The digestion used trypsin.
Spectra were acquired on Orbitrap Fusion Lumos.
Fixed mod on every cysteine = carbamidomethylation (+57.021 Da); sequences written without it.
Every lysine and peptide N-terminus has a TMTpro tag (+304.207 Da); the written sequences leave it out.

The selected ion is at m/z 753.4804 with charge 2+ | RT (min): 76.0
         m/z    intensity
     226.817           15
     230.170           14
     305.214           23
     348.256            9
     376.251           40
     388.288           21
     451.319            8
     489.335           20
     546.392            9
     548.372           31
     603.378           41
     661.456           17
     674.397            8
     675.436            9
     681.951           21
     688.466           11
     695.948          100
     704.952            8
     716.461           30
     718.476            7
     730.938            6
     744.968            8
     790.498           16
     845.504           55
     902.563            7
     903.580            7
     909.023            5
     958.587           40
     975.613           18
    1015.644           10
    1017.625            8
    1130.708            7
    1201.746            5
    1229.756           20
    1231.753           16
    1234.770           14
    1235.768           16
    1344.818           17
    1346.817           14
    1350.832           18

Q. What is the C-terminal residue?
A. P = proline.

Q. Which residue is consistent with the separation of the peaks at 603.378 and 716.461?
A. The residue mass of leucine or isoleucine (L/I) is 113.084, which matches the gap of 113.083.

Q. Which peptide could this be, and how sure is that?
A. ALNIELKP
Reliability: 99%

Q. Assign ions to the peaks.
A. y2 (548.37), y3 (661.46), y4 (790.50), y5 (903.58), y6 (1017.63), y7 (1130.71), b1 (376.25), b2 (489.34), b3 (603.38), b4 (716.46), b5 (845.50), b6 (958.59), b7^2+ (695.95), a1 (348.26), a4 (688.47), parent-NH3^2+ (744.97), int(LK) (546.39), int(ELK) (675.44), intact tag (305.21)